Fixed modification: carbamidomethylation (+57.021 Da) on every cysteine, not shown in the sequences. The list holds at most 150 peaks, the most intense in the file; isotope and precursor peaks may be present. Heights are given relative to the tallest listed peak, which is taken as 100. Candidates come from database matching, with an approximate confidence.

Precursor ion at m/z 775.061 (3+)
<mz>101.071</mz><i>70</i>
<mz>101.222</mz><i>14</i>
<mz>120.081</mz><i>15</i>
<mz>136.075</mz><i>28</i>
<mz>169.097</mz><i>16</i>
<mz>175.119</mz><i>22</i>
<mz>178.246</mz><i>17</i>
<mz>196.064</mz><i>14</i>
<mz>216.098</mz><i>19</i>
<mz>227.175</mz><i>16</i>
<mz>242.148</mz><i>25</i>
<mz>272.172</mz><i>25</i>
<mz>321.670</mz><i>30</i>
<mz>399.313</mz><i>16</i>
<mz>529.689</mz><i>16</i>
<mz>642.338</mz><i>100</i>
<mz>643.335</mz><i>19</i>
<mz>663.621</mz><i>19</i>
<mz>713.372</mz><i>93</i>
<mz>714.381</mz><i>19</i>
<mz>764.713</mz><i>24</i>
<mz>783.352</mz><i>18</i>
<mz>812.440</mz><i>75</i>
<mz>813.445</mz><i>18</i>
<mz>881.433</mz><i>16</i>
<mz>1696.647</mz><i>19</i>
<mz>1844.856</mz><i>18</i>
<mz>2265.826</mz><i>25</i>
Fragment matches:
y1	175.12
y2	272.17
y5	642.34
y5++	321.67
y6	713.37
y7	812.44
b6	783.35
int. AP	169.10
int. SQ	216.10
int. LL	227.18
int. LQ	242.15
Imm-Q	101.07
Imm-Y	136.08
y6 isotope	714.38
y7 isotope	813.45
Candidate: YSQYLQLLASDTQVAPCLPR
Estimated probability: 0.90
Modifications: only the fixed ones; Chemical formula: C103H163N27O32S; Protein: DNA-directed RNA polymerase, mitochondrial (Polrmt, Q8BKF1); Taxon: Mus musculus; Observed mass: 2322.161 Da; Residues the ladder does not order: Y1-Q6, L7-Q13, P16-L18

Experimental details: Organism(s): Mus musculus. Sample details: strain: E14 embryonic stem cells; material: nuclear extract; genotype: endogenous N-terminal FLAG-HA-tagged Kat6b; treatment: FLAG affinity purification, bait KAT6B; extract: anti-FLAG pull-down eluate, in-gel trypsin digest. The peptides result from digestion with trypsin. Acquired on Orbitrap Fusion Lumos with HCD.